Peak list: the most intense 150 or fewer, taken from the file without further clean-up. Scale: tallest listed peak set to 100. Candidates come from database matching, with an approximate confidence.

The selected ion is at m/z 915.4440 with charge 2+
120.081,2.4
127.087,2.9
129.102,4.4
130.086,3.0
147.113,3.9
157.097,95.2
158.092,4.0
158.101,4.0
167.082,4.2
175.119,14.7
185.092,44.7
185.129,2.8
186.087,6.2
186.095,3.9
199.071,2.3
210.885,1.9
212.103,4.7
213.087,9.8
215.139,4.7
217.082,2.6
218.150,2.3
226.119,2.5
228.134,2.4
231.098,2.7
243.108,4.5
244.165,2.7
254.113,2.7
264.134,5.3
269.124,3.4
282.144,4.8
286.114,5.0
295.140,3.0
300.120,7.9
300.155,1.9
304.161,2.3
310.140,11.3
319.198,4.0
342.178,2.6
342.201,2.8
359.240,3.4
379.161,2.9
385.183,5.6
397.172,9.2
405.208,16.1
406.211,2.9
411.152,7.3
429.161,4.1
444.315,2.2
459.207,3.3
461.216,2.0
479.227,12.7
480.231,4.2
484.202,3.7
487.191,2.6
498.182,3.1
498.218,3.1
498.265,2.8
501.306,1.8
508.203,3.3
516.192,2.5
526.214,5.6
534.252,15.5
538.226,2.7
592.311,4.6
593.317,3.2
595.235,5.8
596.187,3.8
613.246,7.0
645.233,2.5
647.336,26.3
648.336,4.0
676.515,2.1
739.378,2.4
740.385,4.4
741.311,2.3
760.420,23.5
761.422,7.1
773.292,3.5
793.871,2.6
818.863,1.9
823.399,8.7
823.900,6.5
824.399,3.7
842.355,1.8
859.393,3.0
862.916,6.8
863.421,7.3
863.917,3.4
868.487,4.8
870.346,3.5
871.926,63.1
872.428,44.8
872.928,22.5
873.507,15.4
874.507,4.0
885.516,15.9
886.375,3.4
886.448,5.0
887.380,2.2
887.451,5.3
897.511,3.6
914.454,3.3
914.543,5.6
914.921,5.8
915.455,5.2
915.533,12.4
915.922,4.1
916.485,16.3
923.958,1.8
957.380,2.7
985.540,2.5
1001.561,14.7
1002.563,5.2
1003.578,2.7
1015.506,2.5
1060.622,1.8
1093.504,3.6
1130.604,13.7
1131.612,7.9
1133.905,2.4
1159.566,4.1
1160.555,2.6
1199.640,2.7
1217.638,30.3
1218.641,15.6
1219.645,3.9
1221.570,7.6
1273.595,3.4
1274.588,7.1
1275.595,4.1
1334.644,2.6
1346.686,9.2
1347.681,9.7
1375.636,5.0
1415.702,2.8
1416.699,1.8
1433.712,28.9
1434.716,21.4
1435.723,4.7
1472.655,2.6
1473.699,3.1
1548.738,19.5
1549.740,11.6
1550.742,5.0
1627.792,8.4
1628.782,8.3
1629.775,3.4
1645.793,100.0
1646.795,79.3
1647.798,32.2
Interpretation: SPPDSESEQLLLETER
Estimated confidence: confident
Molecular formula: C76H124N20O32
Calculated mass: 1828.8691 Da
Error: +2.4 ppm
Share of listed intensity explained: 75%
Bonds covered: 15 of 15
Protein: Pleckstrin homology domain-containing family O member 1 (PLEKHO1, Q53GL0)
Taxon: Homo sapiens
Order taken from the database: none
Labelled peaks:
ion	m/z
a2	157.10
y1-NH3	158.09
a2 M+1	158.10
b2-H2O	167.08
y1	175.12
b2	185.09
b2 M+1	186.10
int. SE-H2O	199.07
int. PD	213.09
int. SE	217.08
int. ET	231.10
b3-H2O	264.13
b3	282.14
int. PDS	300.12
y2	304.16
int. PPD	310.14
b4-H2O	379.16
b4	397.17
y3	405.21
y3 M+1	406.21
int. PDSE	429.16
b5	484.20
int. PDSES	516.19
int. PPDSE	526.21
y4	534.25
b6-H2O	595.24
b6	613.25
int. PDSESE	645.23
y5	647.34
y5 M+1	648.34
y6	760.42
y6 M+1	761.42
y14 2+	823.40
y14 2+ M+1	823.90
y14 2+ M+2	824.40
y15-H2O 2+	862.92
y15-H2O 2+ M+1	863.42
y15-H2O 2+ M+2	863.92
y15 2+	871.93
y15 2+ M+1	872.43
y15 2+ M+2	872.93
y7	873.51
y7 M+1	874.51
b9	957.38
y8	1001.56
y8 M+1	1002.56
y9	1130.60
y9 M+1	1131.61
y10	1217.64
y10 M+1	1218.64
y10 M+2	1219.65
y11	1346.69
y11 M+1	1347.68
y12-H2O	1415.70
y12-H2O M+1	1416.70
y12	1433.71
y12 M+1	1434.72
y12 M+2	1435.72
y13	1548.74
y13 M+1	1549.74
y13 M+2	1550.74
y14-H2O	1627.79
y14-H2O M+1	1628.78
y14-H2O M+2	1629.78
y14	1645.79
y14 M+1	1646.80
y14 M+2	1647.80

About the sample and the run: Sample origin: Homo sapiens. The peptides result from digestion with trypsin. The technique used to fragment the peptides was HCD.